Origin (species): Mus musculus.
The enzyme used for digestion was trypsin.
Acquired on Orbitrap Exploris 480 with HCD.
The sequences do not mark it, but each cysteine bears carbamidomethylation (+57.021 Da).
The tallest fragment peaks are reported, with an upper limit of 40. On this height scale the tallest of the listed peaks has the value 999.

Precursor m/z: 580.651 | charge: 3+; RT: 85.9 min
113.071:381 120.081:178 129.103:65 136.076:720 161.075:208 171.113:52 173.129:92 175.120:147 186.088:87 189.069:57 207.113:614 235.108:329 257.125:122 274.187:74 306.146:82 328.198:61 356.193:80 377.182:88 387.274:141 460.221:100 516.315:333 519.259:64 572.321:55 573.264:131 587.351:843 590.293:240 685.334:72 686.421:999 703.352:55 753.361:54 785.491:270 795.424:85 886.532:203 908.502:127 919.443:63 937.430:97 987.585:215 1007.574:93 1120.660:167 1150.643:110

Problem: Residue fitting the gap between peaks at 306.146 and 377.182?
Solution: Observed difference: 71.036. Matching residue: alanine (A). Residue mass: 71.037.

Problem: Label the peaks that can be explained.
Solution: 136.076 imm. Y | 171.113 int VA | 175.120 y1 | 186.088 int AN | 207.113 a2 | 235.108 b2 | 257.125 int AAN | 274.187 y2 | 306.146 b3 | 356.193 int AANV | 377.182 b4 | 387.274 y3 | 516.315 y4 | 573.264 b6-NH3 | 587.351 y5 | 590.293 b6 | 686.421 y6 | 753.361 b7 | 785.491 y7 | 886.532 y8 | 937.430 b9-H2O | 987.585 y9 | 1150.643 y10

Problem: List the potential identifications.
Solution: AYAANVYTTVVAELVR, probability 99%

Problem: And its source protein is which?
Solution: Epididymis-specific alpha-mannosidase (Man2b2, O54782), residues 51 to 66.

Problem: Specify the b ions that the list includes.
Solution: b2, b3, b4, b6 and b7.

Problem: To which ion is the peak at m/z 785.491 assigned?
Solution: The peak at m/z 785.491 comes from y7, that is, the last 7 residues (VVAELVR), charge 1+.

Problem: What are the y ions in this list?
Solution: y1, y2, y3, y4, y5, y6, y7, y8, y9 and y10.